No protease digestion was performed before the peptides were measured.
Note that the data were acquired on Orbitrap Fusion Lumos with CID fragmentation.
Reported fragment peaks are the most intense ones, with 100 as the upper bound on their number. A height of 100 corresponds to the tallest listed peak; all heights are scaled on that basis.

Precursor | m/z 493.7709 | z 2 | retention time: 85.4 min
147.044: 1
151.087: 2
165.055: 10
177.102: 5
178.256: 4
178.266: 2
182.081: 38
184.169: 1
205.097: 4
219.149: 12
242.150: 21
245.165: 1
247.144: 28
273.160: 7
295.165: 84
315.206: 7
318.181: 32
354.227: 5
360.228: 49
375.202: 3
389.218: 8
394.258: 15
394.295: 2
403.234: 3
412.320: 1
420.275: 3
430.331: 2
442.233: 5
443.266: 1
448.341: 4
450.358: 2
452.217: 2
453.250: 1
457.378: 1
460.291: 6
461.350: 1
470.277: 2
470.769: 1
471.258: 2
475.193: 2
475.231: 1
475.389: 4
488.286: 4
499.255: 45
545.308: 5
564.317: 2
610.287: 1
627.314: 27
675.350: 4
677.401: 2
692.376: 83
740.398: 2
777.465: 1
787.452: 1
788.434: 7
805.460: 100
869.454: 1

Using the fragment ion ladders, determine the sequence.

The neutral mass is 985.527 Da for the 2+ precursor at m/z 493.7709.

From the C-terminus, the y series, with water plus one proton (19.018) as its origin:
y1 182.081: +163.063 = Y
y2 295.165: +113.084 = L/I
y3 442.233: +147.068 = F
y4 499.255: +57.022 = G
y5 627.314: +128.059 = Q
y6 740.398: +113.084 = L/I
Interval from the last y ion to the full peptide (MH+): 246.14 = a gap consistent with F + V

Take a proton (1.007) as the start and read the b series from the N-terminus:
b2 247.144: +246.137 = a gap consistent with F + V
b3 360.228: +113.084 = L/I
b4 488.286: +128.058 = Q
b5 545.308: +57.022 = G
b6 692.376: +147.068 = F
b7 805.460: +113.084 = L/I
Step from the last b ion to MH+ less water: 163.06 = Y

Partial sequence: <246.137>LQGFLY. L = Leu or Ile.

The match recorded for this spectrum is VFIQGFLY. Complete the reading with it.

VF accounts for the 246.137 gap (calc. 246.137).
Its calculated mass is 985.527 Da, and the precursor gives 985.527.

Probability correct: 0.99
Fragment assignments:
m/z 177.102: int GF-28
m/z 182.081: y1
m/z 205.097: int GF
m/z 219.149: a2
m/z 242.150: int IQ
m/z 247.144: b2
m/z 295.165: y2
m/z 318.181: int GFL
m/z 360.228: b3
m/z 389.218: int FIQ
m/z 442.233: y3
m/z 460.291: a4
m/z 470.277: b4-18
m/z 471.258: b4-17
m/z 488.286: b4
m/z 499.255: y4
m/z 545.308: b5
m/z 610.287: y5-17
m/z 627.314: y5
m/z 675.350: b6-17
m/z 692.376: b6
m/z 740.398: y6
m/z 777.465: a7
m/z 787.452: b7-18
m/z 788.434: b7-17
m/z 805.460: b7